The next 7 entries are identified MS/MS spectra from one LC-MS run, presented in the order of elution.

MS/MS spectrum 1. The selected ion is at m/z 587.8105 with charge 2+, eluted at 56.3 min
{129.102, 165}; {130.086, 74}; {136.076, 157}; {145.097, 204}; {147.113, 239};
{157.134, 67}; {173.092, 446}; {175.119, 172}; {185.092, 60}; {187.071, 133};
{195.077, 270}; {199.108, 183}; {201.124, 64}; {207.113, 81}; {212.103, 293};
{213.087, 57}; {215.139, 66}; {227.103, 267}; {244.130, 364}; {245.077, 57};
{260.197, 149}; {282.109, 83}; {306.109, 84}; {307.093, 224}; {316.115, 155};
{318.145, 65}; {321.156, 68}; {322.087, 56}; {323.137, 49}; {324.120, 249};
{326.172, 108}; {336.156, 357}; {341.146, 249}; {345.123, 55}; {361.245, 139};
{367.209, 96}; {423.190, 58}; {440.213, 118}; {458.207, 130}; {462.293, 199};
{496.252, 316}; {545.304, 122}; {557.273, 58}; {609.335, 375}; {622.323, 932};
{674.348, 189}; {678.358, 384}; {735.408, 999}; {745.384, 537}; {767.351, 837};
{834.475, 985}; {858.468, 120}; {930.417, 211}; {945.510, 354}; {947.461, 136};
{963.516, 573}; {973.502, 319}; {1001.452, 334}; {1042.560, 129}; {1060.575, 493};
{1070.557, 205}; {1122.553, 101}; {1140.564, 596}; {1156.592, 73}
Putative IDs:
1. NPEVIC(cam)TTLK | near certain
Formula: C50H87N13O17S | Calculated monoisotopic mass: 1173.6064 Da | Source protein: Parkin coregulated gene protein homolog (g.27822, A0A1B6G4I2) | Neutral mass: 1173.606 Da
Assigned peaks:
{129.102, 165} = y1-H2O+; {130.086, 74} = y1-NH3+; {136.076, 157} = n/a; {145.097, 204} = n/a; {147.113, 239} = y1+;
{157.134, 67} = n/a; {173.092, 446} = n/a; {175.119, 172} = n/a; {185.092, 60} = n/a; {187.071, 133} = n/a;
{195.077, 270} = b2-NH3+; {199.108, 183} = int(PE-CO); {201.124, 64} = n/a; {207.113, 81} = n/a; {212.103, 293} = b2+;
{213.087, 57} = n/a; {215.139, 66} = int(TL); {227.103, 267} = int(PE); {244.130, 364} = n/a; {245.077, 57} = n/a;
{260.197, 149} = y2+; {282.109, 83} = n/a; {306.109, 84} = n/a; {307.093, 224} = n/a; {316.115, 155} = n/a;
{318.145, 65} = n/a; {321.156, 68} = n/a; {322.087, 56} = n/a; {323.137, 49} = b3-H2O+; {324.120, 249} = b3-NH3+;
{326.172, 108} = int(PEV); {336.156, 357} = n/a; {341.146, 249} = b3+; {345.123, 55} = n/a; {361.245, 139} = y3+;
{367.209, 96} = n/a; {423.190, 58} = b4-NH3+; {440.213, 118} = b4+; {458.207, 130} = n/a; {462.293, 199} = y4+;
{496.252, 316} = n/a; {545.304, 122} = n/a; {557.273, 58} = n/a; {609.335, 375} = n/a; {622.323, 932} = y5+;
{674.348, 189} = n/a; {678.358, 384} = n/a; {735.408, 999} = y6+; {745.384, 537} = n/a; {767.351, 837} = n/a;
{834.475, 985} = y7+; {858.468, 120} = n/a; {930.417, 211} = n/a; {945.510, 354} = y8-H2O+; {947.461, 136} = n/a;
{963.516, 573} = y8+; {973.502, 319} = n/a; {1001.452, 334} = n/a; {1042.560, 129} = y9-H2O+; {1060.575, 493} = y9+;
{1070.557, 205} = n/a; {1122.553, 101} = n/a; {1140.564, 596} = n/a; {1156.592, 73} = n/a

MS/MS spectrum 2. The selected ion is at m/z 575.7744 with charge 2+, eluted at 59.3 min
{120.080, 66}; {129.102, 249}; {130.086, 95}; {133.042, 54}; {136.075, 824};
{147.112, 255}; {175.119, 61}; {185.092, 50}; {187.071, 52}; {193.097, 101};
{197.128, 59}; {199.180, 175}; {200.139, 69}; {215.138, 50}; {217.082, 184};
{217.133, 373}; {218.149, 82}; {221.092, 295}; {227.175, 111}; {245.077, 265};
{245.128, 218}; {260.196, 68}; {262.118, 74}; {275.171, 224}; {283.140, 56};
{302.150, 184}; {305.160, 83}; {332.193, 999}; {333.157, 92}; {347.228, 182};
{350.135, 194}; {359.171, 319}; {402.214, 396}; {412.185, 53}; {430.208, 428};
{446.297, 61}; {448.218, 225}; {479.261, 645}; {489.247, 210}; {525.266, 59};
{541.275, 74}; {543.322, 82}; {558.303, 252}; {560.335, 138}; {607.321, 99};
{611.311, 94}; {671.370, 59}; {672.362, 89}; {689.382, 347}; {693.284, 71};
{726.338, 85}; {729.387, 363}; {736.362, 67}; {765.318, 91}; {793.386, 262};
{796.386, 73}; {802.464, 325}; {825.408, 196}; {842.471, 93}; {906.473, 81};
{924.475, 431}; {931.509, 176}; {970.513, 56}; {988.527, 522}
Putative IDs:
1. DELGETLM(ox)AR | very likely
Formula: C46H79N13O19S | Calculated monoisotopic mass: 1149.5336 Da | Source protein: Uncharacterized protein (g.24524, A0A1B6FXI1) | Neutral mass: 1149.534 Da
Assigned peaks:
{120.080, 66} = n/a; {129.102, 249} = n/a; {130.086, 95} = n/a; {133.042, 54} = n/a; {136.075, 824} = n/a;
{147.112, 255} = n/a; {175.119, 61} = y1+; {185.092, 50} = n/a; {187.071, 52} = n/a; {193.097, 101} = n/a;
{197.128, 59} = n/a; {199.180, 175} = n/a; {200.139, 69} = n/a; {215.138, 50} = n/a; {217.082, 184} = a2+;
{217.133, 373} = n/a; {218.149, 82} = n/a; {221.092, 295} = n/a; {227.175, 111} = n/a; {245.077, 265} = b2+;
{245.128, 218} = n/a; {260.196, 68} = n/a; {262.118, 74} = n/a; {275.171, 224} = n/a; {283.140, 56} = n/a;
{302.150, 184} = n/a; {305.160, 83} = n/a; {332.193, 999} = n/a; {333.157, 92} = n/a; {347.228, 182} = n/a;
{350.135, 194} = n/a; {359.171, 319} = n/a; {402.214, 396} = n/a; {412.185, 53} = n/a; {430.208, 428} = n/a;
{446.297, 61} = n/a; {448.218, 225} = n/a; {479.261, 645} = n/a; {489.247, 210} = y4-NH3+; {525.266, 59} = n/a;
{541.275, 74} = n/a; {543.322, 82} = y5-CH4SO+; {558.303, 252} = n/a; {560.335, 138} = n/a; {607.321, 99} = y5+;
{611.311, 94} = n/a; {671.370, 59} = n/a; {672.362, 89} = y6-CH4SO+; {689.382, 347} = n/a; {693.284, 71} = n/a;
{726.338, 85} = n/a; {729.387, 363} = y7-CH4SO+; {736.362, 67} = y6+; {765.318, 91} = n/a; {793.386, 262} = y7+;
{796.386, 73} = n/a; {802.464, 325} = n/a; {825.408, 196} = n/a; {842.471, 93} = y8-CH4SO+; {906.473, 81} = y8+;
{924.475, 431} = n/a; {931.509, 176} = n/a; {970.513, 56} = n/a; {988.527, 522} = n/a
Probable co-eluting peptide: YGEIENVSIK, charge 2, m/z 576.30; its peaks: y1+ 147.11, b2+ 221.09, y2+ 260.20, y3+ 347.23, b3+ 350.14, y4+ 446.30, y6+ 689.38, y7+ 802.46, y8+ 931.51, y9+ 988.53

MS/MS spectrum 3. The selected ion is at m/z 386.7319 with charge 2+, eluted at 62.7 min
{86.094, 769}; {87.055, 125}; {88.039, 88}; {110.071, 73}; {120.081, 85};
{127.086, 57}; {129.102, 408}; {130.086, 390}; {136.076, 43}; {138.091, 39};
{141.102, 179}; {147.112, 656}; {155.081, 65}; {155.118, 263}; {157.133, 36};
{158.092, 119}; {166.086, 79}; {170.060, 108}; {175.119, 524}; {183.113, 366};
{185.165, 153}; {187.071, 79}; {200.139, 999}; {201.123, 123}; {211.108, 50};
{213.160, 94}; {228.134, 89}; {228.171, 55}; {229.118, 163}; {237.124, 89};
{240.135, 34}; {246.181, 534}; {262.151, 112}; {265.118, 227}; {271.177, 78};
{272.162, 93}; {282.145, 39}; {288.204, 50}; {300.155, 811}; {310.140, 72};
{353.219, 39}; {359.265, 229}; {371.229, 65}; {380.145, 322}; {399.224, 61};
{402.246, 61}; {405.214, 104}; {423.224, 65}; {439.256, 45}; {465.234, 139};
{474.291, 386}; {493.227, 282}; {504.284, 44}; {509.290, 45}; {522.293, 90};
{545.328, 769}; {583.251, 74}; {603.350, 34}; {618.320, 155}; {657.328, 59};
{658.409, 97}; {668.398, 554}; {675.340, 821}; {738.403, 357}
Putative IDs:
1. NLADLVK | near certain
Formula: C34H61N9O11 | Calculated monoisotopic mass: 771.4491 Da | Source protein: V-type proton ATPase subunit C (g.38408, A0A1B6EYU4) | Neutral mass: 771.449 Da
Assigned peaks:
{86.094, 769} = immonium L/I; {87.055, 125} = a1+; {88.039, 88} = immonium D; {110.071, 73} = n/a; {120.081, 85} = n/a;
{127.086, 57} = n/a; {129.102, 408} = y1-H2O+; {130.086, 390} = y1-NH3+; {136.076, 43} = n/a; {138.091, 39} = n/a;
{141.102, 179} = n/a; {147.112, 656} = y1+; {155.081, 65} = n/a; {155.118, 263} = n/a; {157.133, 36} = n/a;
{158.092, 119} = n/a; {166.086, 79} = n/a; {170.060, 108} = n/a; {175.119, 524} = n/a; {183.113, 366} = n/a;
{185.165, 153} = n/a; {187.071, 79} = n/a; {200.139, 999} = a2+; {201.123, 123} = n/a; {211.108, 50} = b2-NH3+;
{213.160, 94} = n/a; {228.134, 89} = b2+; {228.171, 55} = y2-H2O+; {229.118, 163} = n/a; {237.124, 89} = n/a;
{240.135, 34} = n/a; {246.181, 534} = y2+; {262.151, 112} = n/a; {265.118, 227} = n/a; {271.177, 78} = a3+;
{272.162, 93} = n/a; {282.145, 39} = b3-NH3+; {288.204, 50} = n/a; {300.155, 811} = int(LAD); {310.140, 72} = n/a;
{353.219, 39} = n/a; {359.265, 229} = y3+; {371.229, 65} = n/a; {380.145, 322} = n/a; {399.224, 61} = int(ADLV);
{402.246, 61} = n/a; {405.214, 104} = n/a; {423.224, 65} = n/a; {439.256, 45} = n/a; {465.234, 139} = n/a;
{474.291, 386} = y4+; {493.227, 282} = n/a; {504.284, 44} = n/a; {509.290, 45} = n/a; {522.293, 90} = n/a;
{545.328, 769} = y5+; {583.251, 74} = n/a; {603.350, 34} = n/a; {618.320, 155} = n/a; {657.328, 59} = n/a;
{658.409, 97} = y6+; {668.398, 554} = n/a; {675.340, 821} = n/a; {738.403, 357} = n/a

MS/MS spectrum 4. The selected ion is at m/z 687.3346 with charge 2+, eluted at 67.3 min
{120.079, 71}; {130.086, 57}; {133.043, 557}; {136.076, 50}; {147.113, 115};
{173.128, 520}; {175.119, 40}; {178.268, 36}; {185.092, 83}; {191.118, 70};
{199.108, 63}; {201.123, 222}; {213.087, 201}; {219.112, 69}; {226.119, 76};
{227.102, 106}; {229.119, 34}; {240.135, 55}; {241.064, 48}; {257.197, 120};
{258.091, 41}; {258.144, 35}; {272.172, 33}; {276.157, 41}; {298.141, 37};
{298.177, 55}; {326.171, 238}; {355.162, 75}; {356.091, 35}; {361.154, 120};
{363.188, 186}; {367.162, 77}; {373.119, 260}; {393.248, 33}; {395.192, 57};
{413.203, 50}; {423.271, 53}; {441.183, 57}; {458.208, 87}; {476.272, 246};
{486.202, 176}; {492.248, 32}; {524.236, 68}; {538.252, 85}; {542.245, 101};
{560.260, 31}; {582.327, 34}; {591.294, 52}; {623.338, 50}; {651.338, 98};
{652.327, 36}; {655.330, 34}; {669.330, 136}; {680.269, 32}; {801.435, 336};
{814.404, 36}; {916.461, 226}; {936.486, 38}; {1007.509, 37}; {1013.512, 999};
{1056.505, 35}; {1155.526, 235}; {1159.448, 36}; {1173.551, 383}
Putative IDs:
1. TVC(cam)PDIPDISEK | near certain
Formula: C58H96N14O22S | Calculated monoisotopic mass: 1372.6544 Da | Source protein: Uncharacterized protein (g.12605, A0A1B6F004) | Neutral mass: 1372.655 Da
Assigned peaks:
{120.079, 71} = n/a; {130.086, 57} = y1-NH3+; {133.043, 557} = immonium C(cam); {136.076, 50} = n/a; {147.113, 115} = y1+;
{173.128, 520} = a2+; {175.119, 40} = n/a; {178.268, 36} = n/a; {185.092, 83} = int(PD-CO); {191.118, 70} = n/a;
{199.108, 63} = n/a; {201.123, 222} = b2+; {213.087, 201} = int(PD); {219.112, 69} = n/a; {226.119, 76} = n/a;
{227.102, 106} = n/a; {229.119, 34} = int(DI); {240.135, 55} = n/a; {241.064, 48} = n/a; {257.197, 120} = n/a;
{258.091, 41} = int(C(cam)P); {258.144, 35} = y2-H2O+; {272.172, 33} = n/a; {276.157, 41} = y2+; {298.141, 37} = n/a;
{298.177, 55} = n/a; {326.171, 238} = int(PDI); {355.162, 75} = n/a; {356.091, 35} = n/a; {361.154, 120} = b3+;
{363.188, 186} = y3+; {367.162, 77} = n/a; {373.119, 260} = int(C(cam)PD); {393.248, 33} = n/a; {395.192, 57} = n/a;
{413.203, 50} = int(PDIS); {423.271, 53} = n/a; {441.183, 57} = n/a; {458.208, 87} = b4+; {476.272, 246} = y4+;
{486.202, 176} = int(C(cam)PDI); {492.248, 32} = n/a; {524.236, 68} = n/a; {538.252, 85} = int(PDIPD); {542.245, 101} = int(PDISE);
{560.260, 31} = n/a; {582.327, 34} = n/a; {591.294, 52} = y5+; {623.338, 50} = n/a; {651.338, 98} = int(PDIPDI);
{652.327, 36} = n/a; {655.330, 34} = n/a; {669.330, 136} = n/a; {680.269, 32} = n/a; {801.435, 336} = y7+;
{814.404, 36} = n/a; {916.461, 226} = y8+; {936.486, 38} = n/a; {1007.509, 37} = n/a; {1013.512, 999} = y9+;
{1056.505, 35} = n/a; {1155.526, 235} = y10-H2O+; {1159.448, 36} = n/a; {1173.551, 383} = y10+

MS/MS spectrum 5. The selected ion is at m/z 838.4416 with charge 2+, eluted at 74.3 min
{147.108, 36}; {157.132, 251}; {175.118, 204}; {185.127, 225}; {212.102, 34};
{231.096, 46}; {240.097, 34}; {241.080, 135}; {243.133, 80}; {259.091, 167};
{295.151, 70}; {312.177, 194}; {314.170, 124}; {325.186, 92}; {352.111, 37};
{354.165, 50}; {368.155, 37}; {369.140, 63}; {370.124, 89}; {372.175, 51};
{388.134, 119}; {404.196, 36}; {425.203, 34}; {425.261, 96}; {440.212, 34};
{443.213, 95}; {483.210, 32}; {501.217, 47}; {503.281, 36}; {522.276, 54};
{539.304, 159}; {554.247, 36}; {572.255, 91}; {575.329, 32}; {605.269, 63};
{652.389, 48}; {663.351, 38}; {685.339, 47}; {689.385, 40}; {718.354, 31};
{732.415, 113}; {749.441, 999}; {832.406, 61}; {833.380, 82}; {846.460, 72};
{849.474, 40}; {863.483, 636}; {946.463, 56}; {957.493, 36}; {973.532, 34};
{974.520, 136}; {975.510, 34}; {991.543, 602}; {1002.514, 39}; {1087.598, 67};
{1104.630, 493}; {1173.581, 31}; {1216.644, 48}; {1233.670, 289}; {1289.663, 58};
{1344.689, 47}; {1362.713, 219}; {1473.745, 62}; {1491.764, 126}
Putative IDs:
1. ALEEELQNPLNIHR | near certain
Formula: C72H118N22O24 | Calculated monoisotopic mass: 1674.8689 Da | Source protein: Cilia- and flagella-associated protein 58 central coiled coil domain-containing protein (g.34947, A0A1B6ES40) | Neutral mass: 1674.869 Da
Assigned peaks:
{147.108, 36} = n/a; {157.132, 251} = a2+; {175.118, 204} = y1+; {185.127, 225} = b2+; {212.102, 34} = int(NP);
{231.096, 46} = int(EE-CO); {240.097, 34} = n/a; {241.080, 135} = int(EE-H2O); {243.133, 80} = int(LE); {259.091, 167} = int(EE);
{295.151, 70} = y2-NH3+; {312.177, 194} = y2+; {314.170, 124} = b3+; {325.186, 92} = int(NPL); {352.111, 37} = n/a;
{354.165, 50} = int(LEE-H2O); {368.155, 37} = n/a; {369.140, 63} = n/a; {370.124, 89} = int(EEE-H2O); {372.175, 51} = int(LEE);
{388.134, 119} = int(EEE); {404.196, 36} = n/a; {425.203, 34} = b4-H2O+; {425.261, 96} = y3+; {440.212, 34} = n/a;
{443.213, 95} = b4+; {483.210, 32} = n/a; {501.217, 47} = int(LEEE); {503.281, 36} = n/a; {522.276, 54} = y4-NH3+;
{539.304, 159} = y4+; {554.247, 36} = b5-H2O+; {572.255, 91} = b5+; {575.329, 32} = int(PLNIH); {605.269, 63} = n/a;
{652.389, 48} = y5+; {663.351, 38} = n/a; {685.339, 47} = b6+; {689.385, 40} = n/a; {718.354, 31} = n/a;
{732.415, 113} = y6-NH3+; {749.441, 999} = y6+; {832.406, 61} = n/a; {833.380, 82} = n/a; {846.460, 72} = y7-NH3+;
{849.474, 40} = n/a; {863.483, 636} = y7+; {946.463, 56} = n/a; {957.493, 36} = n/a; {973.532, 34} = n/a;
{974.520, 136} = y8-NH3+; {975.510, 34} = n/a; {991.543, 602} = y8+; {1002.514, 39} = n/a; {1087.598, 67} = y9-NH3+;
{1104.630, 493} = y9+; {1173.581, 31} = n/a; {1216.644, 48} = y10-NH3+; {1233.670, 289} = y10+; {1289.663, 58} = n/a;
{1344.689, 47} = y11-H2O+; {1362.713, 219} = y11+; {1473.745, 62} = y12-H2O+; {1491.764, 126} = y12+

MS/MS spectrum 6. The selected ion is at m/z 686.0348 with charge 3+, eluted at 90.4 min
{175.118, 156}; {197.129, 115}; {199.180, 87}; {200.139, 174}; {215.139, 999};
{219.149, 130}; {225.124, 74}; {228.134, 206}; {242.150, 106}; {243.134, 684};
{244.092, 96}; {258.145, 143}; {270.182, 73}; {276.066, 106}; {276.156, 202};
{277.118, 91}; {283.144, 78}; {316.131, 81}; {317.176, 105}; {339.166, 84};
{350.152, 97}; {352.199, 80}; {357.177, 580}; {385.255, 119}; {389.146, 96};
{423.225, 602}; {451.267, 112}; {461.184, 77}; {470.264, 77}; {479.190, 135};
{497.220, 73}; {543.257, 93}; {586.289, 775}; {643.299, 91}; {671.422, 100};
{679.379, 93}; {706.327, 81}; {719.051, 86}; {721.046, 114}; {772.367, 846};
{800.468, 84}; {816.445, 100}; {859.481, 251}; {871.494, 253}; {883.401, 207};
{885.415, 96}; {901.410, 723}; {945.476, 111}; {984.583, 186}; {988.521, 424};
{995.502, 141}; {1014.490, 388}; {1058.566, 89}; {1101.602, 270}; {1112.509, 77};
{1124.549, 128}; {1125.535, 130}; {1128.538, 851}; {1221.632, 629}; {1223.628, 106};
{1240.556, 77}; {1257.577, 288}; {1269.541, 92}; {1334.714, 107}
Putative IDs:
1. LQEITHIYLEHLDIYR | very likely
Formula: C95H146N24O27 | Calculated monoisotopic mass: 2055.0789 Da | Source protein: Dynein axonemal assembly factor 1 homolog (g.15774, A0A1B6GX32) | Neutral mass: 2055.083 Da
Assigned peaks:
{175.118, 156} = y1+; {197.129, 115} = n/a; {199.180, 87} = n/a; {200.139, 174} = n/a; {215.139, 999} = n/a;
{219.149, 130} = n/a; {225.124, 74} = b2-NH3+; {228.134, 206} = n/a; {242.150, 106} = b2+; {243.134, 684} = n/a;
{244.092, 96} = n/a; {258.145, 143} = n/a; {270.182, 73} = n/a; {276.066, 106} = n/a; {276.156, 202} = n/a;
{277.118, 91} = n/a; {283.144, 78} = n/a; {316.131, 81} = n/a; {317.176, 105} = n/a; {339.166, 84} = n/a;
{350.152, 97} = n/a; {352.199, 80} = n/a; {357.177, 580} = n/a; {385.255, 119} = n/a; {389.146, 96} = n/a;
{423.225, 602} = n/a; {451.267, 112} = y3+; {461.184, 77} = n/a; {470.264, 77} = n/a; {479.190, 135} = n/a;
{497.220, 73} = n/a; {543.257, 93} = n/a; {586.289, 775} = n/a; {643.299, 91} = n/a; {671.422, 100} = n/a;
{679.379, 93} = y5+; {706.327, 81} = n/a; {719.051, 86} = n/a; {721.046, 114} = n/a; {772.367, 846} = n/a;
{800.468, 84} = n/a; {816.445, 100} = y6+; {859.481, 251} = n/a; {871.494, 253} = n/a; {883.401, 207} = n/a;
{885.415, 96} = n/a; {901.410, 723} = n/a; {945.476, 111} = y7+; {984.583, 186} = n/a; {988.521, 424} = n/a;
{995.502, 141} = n/a; {1014.490, 388} = n/a; {1058.566, 89} = y8+; {1101.602, 270} = n/a; {1112.509, 77} = n/a;
{1124.549, 128} = n/a; {1125.535, 130} = n/a; {1128.538, 851} = n/a; {1221.632, 629} = y9+; {1223.628, 106} = b10-NH3+;
{1240.556, 77} = n/a; {1257.577, 288} = n/a; {1269.541, 92} = n/a; {1334.714, 107} = y10+
Probable co-eluting peptide: LENLEWYFEK, charge 2, m/z 685.84; its peaks: b2+ 243.13, y2+ 276.16, b3+ 357.18, y3+ 423.23, b4+ 470.26, y4+ 586.29, y5+ 772.37, y6+ 901.41, y7+ 1014.49, y8+ 1128.54, y9+ 1257.58

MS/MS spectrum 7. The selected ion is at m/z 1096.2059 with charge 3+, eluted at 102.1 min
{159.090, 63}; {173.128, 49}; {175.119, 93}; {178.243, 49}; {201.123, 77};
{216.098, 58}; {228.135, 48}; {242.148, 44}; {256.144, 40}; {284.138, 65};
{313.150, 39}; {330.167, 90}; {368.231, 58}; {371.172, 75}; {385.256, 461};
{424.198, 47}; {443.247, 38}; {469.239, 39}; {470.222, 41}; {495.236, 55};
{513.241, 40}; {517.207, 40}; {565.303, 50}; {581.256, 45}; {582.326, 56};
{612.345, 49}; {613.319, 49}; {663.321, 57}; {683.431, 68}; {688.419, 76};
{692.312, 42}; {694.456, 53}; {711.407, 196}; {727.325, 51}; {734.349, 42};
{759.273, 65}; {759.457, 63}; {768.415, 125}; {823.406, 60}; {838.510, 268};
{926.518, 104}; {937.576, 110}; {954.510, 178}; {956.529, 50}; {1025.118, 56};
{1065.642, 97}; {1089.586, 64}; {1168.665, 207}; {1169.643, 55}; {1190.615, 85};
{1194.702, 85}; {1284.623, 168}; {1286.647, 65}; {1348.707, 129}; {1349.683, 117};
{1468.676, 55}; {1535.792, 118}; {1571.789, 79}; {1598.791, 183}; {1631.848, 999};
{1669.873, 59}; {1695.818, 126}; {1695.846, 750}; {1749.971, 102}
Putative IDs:
1. TVMYSQLQPWSAAGAPPC(cam)M(ox)EQVSGPLVPLR | very likely
Formula: C145H228N38O43S3 | Calculated monoisotopic mass: 3285.5985 Da | Source protein: Tektin (g.23911, A0A1B6GN08) | Neutral mass: 3285.596 Da
Assigned peaks:
{159.090, 63} = immonium W; {173.128, 49} = a2+; {175.119, 93} = y1+; {178.243, 49} = n/a; {201.123, 77} = b2+;
{216.098, 58} = n/a; {228.135, 48} = n/a; {242.148, 44} = n/a; {256.144, 40} = n/a; {284.138, 65} = n/a;
{313.150, 39} = n/a; {330.167, 90} = n/a; {368.231, 58} = y3-NH3+; {371.172, 75} = int(PWS); {385.256, 461} = y3+;
{424.198, 47} = n/a; {443.247, 38} = n/a; {469.239, 39} = n/a; {470.222, 41} = n/a; {495.236, 55} = b4+;
{513.241, 40} = int(PWSAA); {517.207, 40} = n/a; {565.303, 50} = n/a; {581.256, 45} = n/a; {582.326, 56} = n/a;
{612.345, 49} = n/a; {613.319, 49} = n/a; {663.321, 57} = n/a; {683.431, 68} = n/a; {688.419, 76} = n/a;
{692.312, 42} = b6-H2O+; {694.456, 53} = y6+; {711.407, 196} = n/a; {727.325, 51} = n/a; {734.349, 42} = n/a;
{759.273, 65} = n/a; {759.457, 63} = n/a; {768.415, 125} = n/a; {823.406, 60} = b7+; {838.510, 268} = y8+;
{926.518, 104} = n/a; {937.576, 110} = y9+; {954.510, 178} = n/a; {956.529, 50} = n/a; {1025.118, 56} = n/a;
{1065.642, 97} = y10+; {1089.586, 64} = n/a; {1168.665, 207} = n/a; {1169.643, 55} = n/a; {1190.615, 85} = n/a;
{1194.702, 85} = y11+; {1284.623, 168} = n/a; {1286.647, 65} = n/a; {1348.707, 129} = n/a; {1349.683, 117} = n/a;
{1468.676, 55} = n/a; {1535.792, 118} = n/a; {1571.789, 79} = n/a; {1598.791, 183} = y14+; {1631.848, 999} = y15-CH4SO+;
{1669.873, 59} = n/a; {1695.818, 126} = n/a; {1695.846, 750} = y15+; {1749.971, 102} = n/a

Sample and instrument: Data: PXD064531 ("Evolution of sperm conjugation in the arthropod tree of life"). Recorded for this sample: organism: Cuerna striata; material: spermatostyles (pooled from several males); extract: SDS-PAGE gel slice, in-gel tryptic digest; fraction: gel slice 2. The digesting enzyme was trypsin. Measurements were performed with Orbitrap Fusion Lumos as the instrument.